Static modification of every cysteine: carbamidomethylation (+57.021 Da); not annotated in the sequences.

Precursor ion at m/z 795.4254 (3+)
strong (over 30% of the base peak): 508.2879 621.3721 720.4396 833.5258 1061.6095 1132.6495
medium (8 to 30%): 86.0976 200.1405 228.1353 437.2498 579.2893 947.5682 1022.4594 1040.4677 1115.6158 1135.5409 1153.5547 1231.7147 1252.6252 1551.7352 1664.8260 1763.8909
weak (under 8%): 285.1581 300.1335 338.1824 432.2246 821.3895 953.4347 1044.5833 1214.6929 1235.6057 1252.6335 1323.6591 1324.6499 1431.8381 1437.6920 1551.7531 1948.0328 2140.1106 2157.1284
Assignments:
338.18	y2 +YR
437.25	y3 +V
508.29	y4 +A
621.37	y5 +L
720.44	y6 +V
833.53	y7 +L
947.57	y8 +N
1061.61	y9 +N
1132.65	y10 +A
1231.71	y11 +V
1431.84	y13 +SL
2157.13	y20
228.14	b2 +NL
285.16	b3 +G
432.22	b4 +F
579.29	b5 +F
953.43	b9
1040.47	b10 +S
1153.55	b11 +L
1252.63	b12 +V
1323.66	b13 +A
1437.69	b14 +N
1551.74	b15 +N
1664.83	b16 +L
1763.89	b17 +V
1948.03	b19 +LA
1044.58	y9-NH3
1115.62	y10-NH3
1214.69	y11-NH3
2140.11	y20-NH3
821.39	b8-NH3
1022.46	b10-H2O
1135.54	b11-H2O
1235.61	b12-NH3
200.14	a2
86.10	L/I immonium
Hits:
  NLGFFSTADSLVANNLVLAVYR 99%
PTMs: none | Elemental formula: C109H170N28O32 | Mass error: +0.3 ppm | Cleavages seen: 16 of 21 | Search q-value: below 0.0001 | Order taken from the database: N1-L2, S6-D9, Y21-R22

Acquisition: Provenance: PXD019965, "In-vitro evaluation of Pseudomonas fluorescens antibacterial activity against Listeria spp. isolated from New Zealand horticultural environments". Derived from Pseudomonas fluorescens. Conditions of this sample: material: cells; medium: BHI broth; time: 24 h growth; extract: whole-cell lysate, tryptic digest. Digest: trypsin. Instrument | TripleTOF 6600.